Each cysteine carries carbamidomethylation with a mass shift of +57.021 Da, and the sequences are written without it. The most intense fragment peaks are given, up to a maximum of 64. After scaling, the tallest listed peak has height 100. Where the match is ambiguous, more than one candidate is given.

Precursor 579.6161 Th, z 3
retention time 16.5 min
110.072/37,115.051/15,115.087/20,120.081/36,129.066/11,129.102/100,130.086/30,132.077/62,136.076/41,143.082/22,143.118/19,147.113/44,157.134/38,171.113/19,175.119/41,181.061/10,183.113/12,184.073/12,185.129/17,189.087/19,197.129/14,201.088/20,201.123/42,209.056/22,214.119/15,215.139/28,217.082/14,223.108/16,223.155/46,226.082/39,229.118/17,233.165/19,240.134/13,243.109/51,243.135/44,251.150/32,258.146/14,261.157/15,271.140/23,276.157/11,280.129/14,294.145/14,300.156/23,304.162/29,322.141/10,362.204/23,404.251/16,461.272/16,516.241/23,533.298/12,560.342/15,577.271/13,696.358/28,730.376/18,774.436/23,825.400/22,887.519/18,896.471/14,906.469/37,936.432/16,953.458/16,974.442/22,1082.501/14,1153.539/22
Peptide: NQIEVAEQEYEKEK - 0.99
Formula: C74H117N19O29; Monoisotopic mass: 1735.8265 Da; Bonds covered: 10 of 13; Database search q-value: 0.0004; Neutral mass: 1735.826 Da; Stretches of unproven order: N1-Q2, I3-V5
Peak identities: y1-H2O at 129.102 | y1-NH3 at 130.086 | immonium Y at 136.076 | y1 at 147.113 | b2-NH3 at 226.082 | b2 at 243.109 | y2-H2O at 258.146 | y2 at 276.157 | int EVA at 300.156 | y3 at 404.251 | y4 at 533.298 | y9^2 at 577.271 | y5 at 696.358 | y6 at 825.400 | y7-NH3 at 936.432 | y7 at 953.458 | y8 at 1082.501 | y9 at 1153.539

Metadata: Digestion: trypsin. Acquisition instrument: Q Exactive.